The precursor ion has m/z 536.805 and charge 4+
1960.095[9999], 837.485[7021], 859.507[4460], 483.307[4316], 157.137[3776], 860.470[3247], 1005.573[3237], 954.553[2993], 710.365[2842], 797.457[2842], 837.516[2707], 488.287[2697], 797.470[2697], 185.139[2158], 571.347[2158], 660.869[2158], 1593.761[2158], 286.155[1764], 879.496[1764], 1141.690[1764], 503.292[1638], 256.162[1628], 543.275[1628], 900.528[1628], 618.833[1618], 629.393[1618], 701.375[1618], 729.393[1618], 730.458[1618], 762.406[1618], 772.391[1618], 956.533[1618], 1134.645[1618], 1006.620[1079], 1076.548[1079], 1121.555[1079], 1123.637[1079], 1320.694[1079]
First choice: ALAIVEKVADEPAPEKPAPAK (90%)
Modified residues: none | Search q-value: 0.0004 | Precursor neutral mass: 2143.191 Da
Peak identities: {"y5+": 483.307, "y8+": 837.485, "y10+": 1005.573, "y10++": 503.292, "y11+": 1134.645, "y13+": 1320.694, "y13++": 660.869, "y14++": 710.365, "y19+": 1960.095, "b3+": 256.162, "b12++": 618.833, "y14-H2O++": 701.375, "y17-H2O++": 879.496, "a2+": 157.137}

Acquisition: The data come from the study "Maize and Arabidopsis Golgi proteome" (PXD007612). The study's record names Arabidopsis thaliana and Zea mays. Sucrose-gradient flotation centrifugation of membranes, optional free-flow electrophoresis fractionation, acetone precipitation, overnight trypsin digestion; nanoLC on C18 ChromXP trap and analytical columns (120 min) coupled to a TripleTOF 5600 plus. The digestion used trypsin. The spectra were recorded on TripleTOF 5600.